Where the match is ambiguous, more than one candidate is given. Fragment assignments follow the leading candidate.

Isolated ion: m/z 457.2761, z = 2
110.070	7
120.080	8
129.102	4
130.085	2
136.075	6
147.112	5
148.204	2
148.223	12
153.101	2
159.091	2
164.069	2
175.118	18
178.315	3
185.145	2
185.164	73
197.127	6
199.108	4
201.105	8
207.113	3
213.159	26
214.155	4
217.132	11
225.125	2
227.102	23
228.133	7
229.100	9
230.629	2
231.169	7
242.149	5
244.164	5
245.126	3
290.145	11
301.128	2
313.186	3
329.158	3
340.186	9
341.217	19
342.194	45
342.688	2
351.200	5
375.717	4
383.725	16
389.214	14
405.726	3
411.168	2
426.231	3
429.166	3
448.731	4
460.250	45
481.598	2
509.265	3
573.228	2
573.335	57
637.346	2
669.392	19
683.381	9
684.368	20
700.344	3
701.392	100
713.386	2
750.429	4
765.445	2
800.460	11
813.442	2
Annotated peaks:
175.118  y1
185.164  a2
213.159  b2
214.155  internal QL-CO
228.133  internal VQ
230.629  y4 2+
242.149  internal QL
290.145  y2
313.186  internal QLA
341.217  b3
342.194  y6-H2O 2+
342.688  y6-NH3 2+
351.200  y6 2+
389.214  y3
460.250  y4
573.335  y5
683.381  y6-H2O
684.368  y6-NH3
701.392  y6
800.460  y7
Match: LVQLAVDR - almost certain, 99%
Modified residues: none | Molecular formula: C40H72N12O12 | Error: -1.8 ppm | Intensity explained: 68% | Stretches of unproven order: none

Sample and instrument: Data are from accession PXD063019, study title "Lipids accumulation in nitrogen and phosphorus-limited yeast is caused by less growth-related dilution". Species in the dataset: Yarrowia lipolytica and Rhodotorula toruloides. Digestion of the proteins employed trypsin. Ions fragmented via HCD.